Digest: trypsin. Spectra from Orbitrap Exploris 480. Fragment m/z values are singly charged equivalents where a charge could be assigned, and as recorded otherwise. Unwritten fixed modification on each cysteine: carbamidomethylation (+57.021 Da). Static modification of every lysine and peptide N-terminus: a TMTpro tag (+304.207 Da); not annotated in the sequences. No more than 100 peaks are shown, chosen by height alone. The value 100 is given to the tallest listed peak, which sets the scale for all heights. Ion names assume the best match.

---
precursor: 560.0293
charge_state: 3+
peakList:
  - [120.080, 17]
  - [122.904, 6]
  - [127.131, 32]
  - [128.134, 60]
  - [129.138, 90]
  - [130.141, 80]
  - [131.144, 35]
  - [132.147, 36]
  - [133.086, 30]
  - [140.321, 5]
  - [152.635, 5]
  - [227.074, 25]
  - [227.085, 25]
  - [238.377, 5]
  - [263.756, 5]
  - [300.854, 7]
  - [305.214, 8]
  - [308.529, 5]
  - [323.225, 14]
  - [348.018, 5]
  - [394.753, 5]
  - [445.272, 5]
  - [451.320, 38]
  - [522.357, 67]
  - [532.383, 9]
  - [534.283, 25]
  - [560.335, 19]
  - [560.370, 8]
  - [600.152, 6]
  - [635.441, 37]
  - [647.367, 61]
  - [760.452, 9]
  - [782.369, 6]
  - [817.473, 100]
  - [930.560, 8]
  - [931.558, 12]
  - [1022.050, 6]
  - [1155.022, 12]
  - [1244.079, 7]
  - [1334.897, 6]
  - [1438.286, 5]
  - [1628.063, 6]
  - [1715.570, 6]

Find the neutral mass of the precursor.
Using (m/z − 1.00728) × 3, the mass is 1677.066 Da.

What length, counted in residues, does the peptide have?
It contains 10 residues.

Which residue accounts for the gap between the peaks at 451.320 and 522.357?
The two peaks differ by 71.037; this matches alanine (A), residue mass 71.037.

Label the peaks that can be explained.
reporter ion (127.131), reporter ion (128.134), reporter ion (129.138), reporter ion (130.141), reporter ion (131.144), reporter ion (132.147), whole tag (305.214), y1 (451.320), y2 (522.357), b2 (534.283), y3 (635.441), b3 (647.367), b4 (760.452), b5 (817.473), b6 (930.560)

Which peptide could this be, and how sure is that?
  DNIIGILLAK - 0.99

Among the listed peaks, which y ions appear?
y1, y2 and y3.

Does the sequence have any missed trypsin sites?
Count: 0.

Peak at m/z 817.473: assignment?
The peak at m/z 817.473 is assigned to b5, which represents the first 5 residues (DNIIG), charge 1+.

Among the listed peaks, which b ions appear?
b2, b3, b4, b5 and b6.